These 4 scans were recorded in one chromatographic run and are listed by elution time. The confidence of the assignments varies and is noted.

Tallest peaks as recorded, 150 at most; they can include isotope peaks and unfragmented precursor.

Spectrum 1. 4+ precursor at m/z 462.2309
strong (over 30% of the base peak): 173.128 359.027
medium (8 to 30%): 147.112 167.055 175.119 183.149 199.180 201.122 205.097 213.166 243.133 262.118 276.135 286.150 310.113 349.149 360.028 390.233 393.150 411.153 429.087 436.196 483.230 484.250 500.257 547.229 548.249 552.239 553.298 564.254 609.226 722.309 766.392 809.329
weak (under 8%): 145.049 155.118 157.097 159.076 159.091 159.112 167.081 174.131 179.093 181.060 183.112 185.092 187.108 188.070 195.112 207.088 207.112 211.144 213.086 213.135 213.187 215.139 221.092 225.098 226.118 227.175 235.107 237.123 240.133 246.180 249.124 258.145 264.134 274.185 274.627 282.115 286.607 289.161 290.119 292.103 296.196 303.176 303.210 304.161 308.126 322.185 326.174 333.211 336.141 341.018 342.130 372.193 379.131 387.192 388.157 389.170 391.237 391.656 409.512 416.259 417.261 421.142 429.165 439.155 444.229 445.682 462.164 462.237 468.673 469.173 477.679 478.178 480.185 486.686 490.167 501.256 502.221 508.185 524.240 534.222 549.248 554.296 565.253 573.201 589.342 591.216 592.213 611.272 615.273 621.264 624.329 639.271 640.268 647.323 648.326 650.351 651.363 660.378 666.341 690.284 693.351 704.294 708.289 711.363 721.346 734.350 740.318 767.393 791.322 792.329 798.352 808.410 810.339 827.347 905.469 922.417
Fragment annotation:
147.112  y1 +K
246.180  y2 +V
333.211  y3 +S
390.233  y4 +G
553.298  y5 +Y
624.329  y6 +A
711.363  y7 +S
808.410  y8 +P
905.469  y9 +P
201.122  b2 +LS
187.108  y4-NH3^2
693.351  y7-H2O
444.229  y9-H2O^2
183.112  b2-H2O
296.196  b3-H2O
734.350  b7-H2O
922.417  b9-H2O
173.128  a2
174.131  a2 M+1
391.237  y4 M+1
554.296  y5 M+1
Proposed peptides:
1. LSLEGDHSTPPSAYGSVK via the M+1 peak | 99%
Order not fixed by the main ion series: L1-S2, L3-T9

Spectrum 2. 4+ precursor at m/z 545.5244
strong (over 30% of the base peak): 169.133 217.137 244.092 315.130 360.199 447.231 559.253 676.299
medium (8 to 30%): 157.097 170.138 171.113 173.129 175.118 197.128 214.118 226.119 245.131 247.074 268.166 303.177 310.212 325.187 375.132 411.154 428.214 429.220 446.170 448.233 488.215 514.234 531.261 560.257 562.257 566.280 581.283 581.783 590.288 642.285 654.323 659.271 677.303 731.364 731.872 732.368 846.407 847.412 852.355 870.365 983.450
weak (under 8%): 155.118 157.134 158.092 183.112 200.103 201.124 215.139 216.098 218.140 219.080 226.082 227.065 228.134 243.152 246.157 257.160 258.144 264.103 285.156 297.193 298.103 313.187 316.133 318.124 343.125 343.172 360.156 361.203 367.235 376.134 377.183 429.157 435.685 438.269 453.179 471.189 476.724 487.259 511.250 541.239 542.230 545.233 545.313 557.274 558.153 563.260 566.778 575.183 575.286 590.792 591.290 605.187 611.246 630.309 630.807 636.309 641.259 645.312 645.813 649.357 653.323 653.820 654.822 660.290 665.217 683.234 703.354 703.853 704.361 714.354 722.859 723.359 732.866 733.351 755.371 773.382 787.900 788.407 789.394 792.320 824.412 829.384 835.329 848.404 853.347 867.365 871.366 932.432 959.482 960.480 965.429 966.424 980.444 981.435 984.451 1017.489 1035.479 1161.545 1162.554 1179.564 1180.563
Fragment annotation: none made
Proposed peptides: no confident match

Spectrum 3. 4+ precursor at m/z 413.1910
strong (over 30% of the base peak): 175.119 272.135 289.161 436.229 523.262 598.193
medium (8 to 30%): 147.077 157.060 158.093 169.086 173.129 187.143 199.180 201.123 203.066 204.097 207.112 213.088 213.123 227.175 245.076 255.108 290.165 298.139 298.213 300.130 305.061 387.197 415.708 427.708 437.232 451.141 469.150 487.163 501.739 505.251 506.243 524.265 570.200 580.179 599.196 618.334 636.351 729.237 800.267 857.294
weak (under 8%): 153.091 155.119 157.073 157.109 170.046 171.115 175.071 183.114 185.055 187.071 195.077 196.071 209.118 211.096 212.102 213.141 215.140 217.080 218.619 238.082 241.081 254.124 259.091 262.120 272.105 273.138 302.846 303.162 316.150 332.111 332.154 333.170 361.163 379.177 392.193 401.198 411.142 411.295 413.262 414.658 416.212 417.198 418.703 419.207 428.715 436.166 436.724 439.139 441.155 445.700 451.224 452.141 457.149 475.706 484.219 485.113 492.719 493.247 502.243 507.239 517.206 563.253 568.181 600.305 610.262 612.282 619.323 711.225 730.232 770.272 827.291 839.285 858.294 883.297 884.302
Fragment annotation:
175.119  y1 +R
289.161  y2 +N
436.229  y3 +F
218.619  y3^2
523.262  y4 +S
636.351  y5 +L
201.123  b2 +LS
316.150  b3 +D
469.150  b4 +E(+23.96)
598.193  b5 +E
729.237  b6 +M
800.267  b7 +A
157.109  y1-H2O
158.093  y1-NH3
272.135  y2-NH3
505.251  y4-H2O
618.334  y5-H2O
619.323  y5-NH3
183.114  b2-H2O
298.139  b3-H2O
451.141  b4-H2O
580.179  b5-H2O
711.225  b6-H2O
173.129  a2
441.155  a4
570.200  a5
175.071  int. SD-CO
185.055  int. SD-H2O
187.143  int. TI-CO
199.180  int. IL-CO
203.066  int. SD
215.140  int. TI
227.175  int. IL
262.120  int. FN
273.138  y2-NH3 M+1
290.165  y2 M+1
437.232  y3 M+1
452.141  b4-H2O M+1
524.265  y4 M+1
599.196  b5 M+1
Proposed peptides:
1. LSDEEMATILSFNR plus an aluminium ion in place of three protons (+23.958 Da), site not determined | 90%

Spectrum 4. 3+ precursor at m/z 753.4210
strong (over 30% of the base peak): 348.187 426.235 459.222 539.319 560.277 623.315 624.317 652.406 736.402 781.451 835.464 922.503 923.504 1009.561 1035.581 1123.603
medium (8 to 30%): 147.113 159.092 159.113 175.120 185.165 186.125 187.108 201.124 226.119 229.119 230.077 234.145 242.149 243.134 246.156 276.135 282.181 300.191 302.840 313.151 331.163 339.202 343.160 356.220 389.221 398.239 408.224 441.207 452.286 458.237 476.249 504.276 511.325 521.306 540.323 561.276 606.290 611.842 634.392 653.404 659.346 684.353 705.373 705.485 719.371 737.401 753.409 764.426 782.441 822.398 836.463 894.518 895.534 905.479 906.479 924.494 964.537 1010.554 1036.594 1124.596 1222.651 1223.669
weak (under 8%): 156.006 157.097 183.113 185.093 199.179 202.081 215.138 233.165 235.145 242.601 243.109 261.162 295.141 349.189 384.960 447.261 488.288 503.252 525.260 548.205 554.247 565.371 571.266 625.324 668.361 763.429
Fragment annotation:
147.113  y1 +K
234.145  y2 +S
348.187  y3 +N
476.249  y4 +Q
623.315  y5 +F
736.402  y6 +L
835.464  y7 +V
922.503  y8 +S
1035.581  y9 +I
185.093  b2 +SP
313.151  b3 +Q
426.235  b4 +L
539.319  b5 +L
652.406  b6 +L
781.451  b7 +E
894.518  b8 +L
1009.561  b9 +D
1123.603  b10 +N
1222.651  b11 +V
331.163  y3-NH3
458.237  y4-H2O
459.222  y4-NH3
606.290  y5-NH3
719.371  y6-NH3
905.479  y8-NH3
964.537  y17-NH3^2
295.141  b3-H2O
408.224  b4-H2O
521.306  b5-H2O
634.392  b6-H2O
763.429  b7-H2O
764.426  b7-NH3
157.097  a2
398.239  a4
511.325  a5
159.113  int. SV-CO
183.113  int. IS-H2O
187.108  int. SV
201.124  int. IS
202.081  int. NS
215.138  int. LE-CO
226.119  int. PQ
229.119  int. LD
230.077  int. DN
233.165  int. LF-CO
242.149  int. QL
243.109  int. QN
243.134  int. LE
261.162  int. LF
276.135  int. FQ
282.181  int. VIS-H2O
300.191  int. VIS
339.202  int. PQL
343.160  int. LDN
356.220  int. LLE
389.221  int. LFQ
447.261  int. SVLF
452.286  int. PQLL
488.288  int. VLFQ
565.371  int. PQLLL
349.189  y3 M+1
540.323  b5 M+1
624.317  y5 M+1
625.324  y5 M+2
653.404  b6 M+1
737.401  y6 M+1
836.463  y7 M+1
906.479  y8-NH3 M+1
923.504  y8 M+1
1124.596  b10 M+1
Proposed peptides:
1. SPQLLLELDNVISVLFQNSK via the M+1 peak | 99%
Source protein: 52 kDa repressor of the inhibitor of the protein kinase (THAP12, O43422); Order not fixed by the main ion series: S1-P2

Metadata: The sample material stems from Homo sapiens. Conditions of this sample: strain: A549; material: cells; extract: streptavidin pull-down of biotinylated proteins. enzyme=trypsin. Setup: Q Exactive HF, HCD.